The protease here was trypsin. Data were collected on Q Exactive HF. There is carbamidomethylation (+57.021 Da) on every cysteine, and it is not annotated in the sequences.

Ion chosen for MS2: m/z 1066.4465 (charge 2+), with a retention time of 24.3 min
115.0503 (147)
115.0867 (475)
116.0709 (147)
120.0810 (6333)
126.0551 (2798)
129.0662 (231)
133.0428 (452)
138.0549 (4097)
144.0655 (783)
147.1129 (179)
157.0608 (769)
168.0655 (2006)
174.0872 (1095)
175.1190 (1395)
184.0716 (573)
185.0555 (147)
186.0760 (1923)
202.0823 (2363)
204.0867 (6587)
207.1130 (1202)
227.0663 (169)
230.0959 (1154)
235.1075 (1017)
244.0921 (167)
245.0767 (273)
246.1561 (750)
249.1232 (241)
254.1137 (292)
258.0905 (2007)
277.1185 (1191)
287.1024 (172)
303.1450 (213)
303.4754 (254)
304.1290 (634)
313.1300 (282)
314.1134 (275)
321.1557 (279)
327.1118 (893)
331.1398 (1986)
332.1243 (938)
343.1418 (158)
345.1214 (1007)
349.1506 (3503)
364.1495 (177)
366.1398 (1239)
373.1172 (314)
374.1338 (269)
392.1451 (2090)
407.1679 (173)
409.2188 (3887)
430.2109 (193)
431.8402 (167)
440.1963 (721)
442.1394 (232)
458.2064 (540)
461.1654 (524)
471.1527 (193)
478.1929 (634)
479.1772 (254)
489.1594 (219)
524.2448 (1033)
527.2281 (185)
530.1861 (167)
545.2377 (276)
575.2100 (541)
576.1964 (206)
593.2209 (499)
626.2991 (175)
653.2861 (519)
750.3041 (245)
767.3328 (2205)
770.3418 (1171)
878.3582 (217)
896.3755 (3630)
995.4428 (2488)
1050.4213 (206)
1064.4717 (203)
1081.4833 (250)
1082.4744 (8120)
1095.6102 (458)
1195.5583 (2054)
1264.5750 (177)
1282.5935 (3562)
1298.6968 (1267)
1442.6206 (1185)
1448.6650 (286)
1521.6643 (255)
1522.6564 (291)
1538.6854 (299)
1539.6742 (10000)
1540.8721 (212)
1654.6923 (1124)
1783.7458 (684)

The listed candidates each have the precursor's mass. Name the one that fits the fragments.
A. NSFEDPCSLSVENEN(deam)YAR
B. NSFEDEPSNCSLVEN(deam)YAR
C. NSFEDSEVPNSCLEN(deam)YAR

Best fit: A
A count of matched b and y ions gives 21 for A, 13 for B and 13 for C.

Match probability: 0.99
Explained peaks: 175.1190: y(1), 246.1561: y(2), 409.2188: y(3), 524.2448: y(4), 653.2861: y(5), 767.3328: y(6), 896.3755: y(7), 995.4428: y(8), 1082.4744: y(9), 1195.5583: y(10), 1282.5935: y(11), 1442.6206: y(12), 1539.6742: y(13), 770.3418: y(13)++, 1654.6923: y(14), 1783.7458: y(15), 202.0823: b(2), 349.1506: b(3), 478.1929: b(4), 593.2209: b(5), 1050.4213: b(9), 750.3041: y(6)-NH3, 878.3582: y(7)-H2O, 1064.4717: y(9)-H2O, 1264.5750: y(11)-H2O, 1521.6643: y(13)-H2O, 1522.6564: y(13)-NH3, 184.0716: b(2)-H2O, 185.0555: b(2)-NH3, 331.1398: b(3)-H2O, 332.1243: b(3)-NH3, 461.1654: b(4)-NH3, 575.2100: b(5)-H2O, 576.1964: b(5)-NH3, 174.0872: a(2), 321.1557: a(3), 207.1130: SF-CO internal, 227.0663: ED-H2O internal, 230.0959: PC-CO internal, 235.1075: SF internal, 244.0921: EN internal, 245.0767: ED internal, 249.1232: FE-CO internal, 258.0905: PC internal, 277.1185: FE internal, 327.1118: PCS-H2O internal, 345.1214: PCS internal, 364.1495: SFE internal, 373.1172: DPC internal, 374.1338: FED-H2O internal, 392.1451: FED internal, 458.2064: PCSL internal, 479.1772: SFED internal, 545.2377: PCSLS internal, 120.0810: immonium F, 133.0428: immonium C(cam)